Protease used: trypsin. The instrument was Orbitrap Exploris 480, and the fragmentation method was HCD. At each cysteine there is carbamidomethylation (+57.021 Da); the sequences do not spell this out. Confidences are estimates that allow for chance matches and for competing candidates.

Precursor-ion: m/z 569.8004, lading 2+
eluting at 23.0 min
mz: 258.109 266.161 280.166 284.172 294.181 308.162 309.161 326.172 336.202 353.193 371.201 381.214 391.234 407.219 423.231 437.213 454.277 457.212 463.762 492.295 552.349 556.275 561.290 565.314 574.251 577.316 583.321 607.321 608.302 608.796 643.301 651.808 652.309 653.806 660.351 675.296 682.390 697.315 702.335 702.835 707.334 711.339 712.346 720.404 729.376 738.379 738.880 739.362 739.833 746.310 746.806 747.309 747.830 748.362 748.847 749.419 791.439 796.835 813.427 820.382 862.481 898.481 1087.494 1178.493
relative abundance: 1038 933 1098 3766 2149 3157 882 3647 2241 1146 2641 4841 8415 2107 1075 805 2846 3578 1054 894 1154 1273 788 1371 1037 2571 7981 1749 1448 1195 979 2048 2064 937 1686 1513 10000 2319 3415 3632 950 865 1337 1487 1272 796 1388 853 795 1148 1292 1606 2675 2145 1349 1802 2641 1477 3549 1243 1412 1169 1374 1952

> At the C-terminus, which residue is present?
It is lysine (K).

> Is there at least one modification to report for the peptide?
Yes; cyclisation to pyroglutamate on the N-terminus.

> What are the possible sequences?
[-17.0265]-QTLMVEGIHK
Assignment confidence: 0.99

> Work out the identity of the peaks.
682.390 y_6
583.321 y_5
284.172 y_2
326.172 b_3
457.212 b_4
813.427 y_7
308.162 b_3-H2O
454.277 y_4
407.219 y_7++
565.314 y_5-H2O
556.275 b_5
463.762 y_8++
266.161 y_2-H2O
437.213 int. EGIH
561.290 prec-NH3++